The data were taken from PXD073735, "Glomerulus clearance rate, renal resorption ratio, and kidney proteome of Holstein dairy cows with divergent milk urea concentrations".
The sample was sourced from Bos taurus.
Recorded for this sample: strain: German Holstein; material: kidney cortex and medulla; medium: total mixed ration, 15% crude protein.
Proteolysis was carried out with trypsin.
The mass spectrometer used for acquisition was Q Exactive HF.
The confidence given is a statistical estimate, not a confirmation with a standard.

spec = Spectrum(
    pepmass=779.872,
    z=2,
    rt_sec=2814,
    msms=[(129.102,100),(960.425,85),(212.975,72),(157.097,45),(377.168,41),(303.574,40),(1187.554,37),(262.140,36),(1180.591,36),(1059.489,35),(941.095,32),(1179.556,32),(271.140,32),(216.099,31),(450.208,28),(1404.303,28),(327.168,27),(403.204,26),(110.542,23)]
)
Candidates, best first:
#1 GVNTGAVGSYIYDKD	99%
Mods: none
Molecular formula: C68H103N17O25
Share of listed intensity explained: 56%
Cleavages seen: 7 of 14
Observed mass: 1557.729 Da
Specificity: one end was not made by the enzyme
Stretches of unproven order: G1-V2, G5-A6, G8-Y12, K14-D15
Annotated peaks:
- y2, 262.14
- y3, 377.17
- y8, 960.43
- y9, 1059.49
- y11, 1187.55
- b2, 157.10
- b3, 271.14
- a2, 129.10
- NT internal, 216.10